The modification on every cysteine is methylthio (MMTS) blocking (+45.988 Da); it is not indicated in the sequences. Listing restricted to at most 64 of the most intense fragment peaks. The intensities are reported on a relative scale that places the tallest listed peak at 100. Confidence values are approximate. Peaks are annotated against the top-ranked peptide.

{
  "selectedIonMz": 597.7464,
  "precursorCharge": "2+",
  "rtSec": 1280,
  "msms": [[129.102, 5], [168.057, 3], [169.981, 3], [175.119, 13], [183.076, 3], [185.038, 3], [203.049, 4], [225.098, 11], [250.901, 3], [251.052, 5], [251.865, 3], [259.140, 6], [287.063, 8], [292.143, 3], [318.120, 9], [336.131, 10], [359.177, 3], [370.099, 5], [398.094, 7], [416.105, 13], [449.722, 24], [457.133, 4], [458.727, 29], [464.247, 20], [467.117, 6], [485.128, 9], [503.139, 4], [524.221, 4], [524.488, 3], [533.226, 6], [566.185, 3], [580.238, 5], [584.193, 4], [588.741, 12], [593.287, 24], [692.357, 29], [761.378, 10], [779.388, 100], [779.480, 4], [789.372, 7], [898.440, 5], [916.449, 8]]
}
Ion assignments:
y1	175.12
int HS	225.10
a2	251.05
y2-NH3	259.14
int CH	287.06
b3-H2O	398.09
b3	416.11
y8-H2O++	449.72
y8++	458.73
y4	464.25
b4-H2O	485.13
b4	503.14
y9-H2O++	524.22
y9++	533.23
b5-H2O	584.19
precursor-H2O++	588.74
y5	593.29
y6	692.36
y7-H2O	761.38
y7	779.39
y8-H2O	898.44
y8	916.45
Shortlist:
1) ECHSVETSTR | near certain, 99%
Molecular formula: C45H75N15O19S2
Theoretical neutral mass: 1193.4805 Da
Backbone bonds with an ion: 7 of 9
Neutral mass: 1193.478 Da

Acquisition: Organism: Marchantia polymorpha. The protein sample was treated with trypsin for digestion. Which instrument and fragmentation? Orbitrap Exploris 480 and HCD.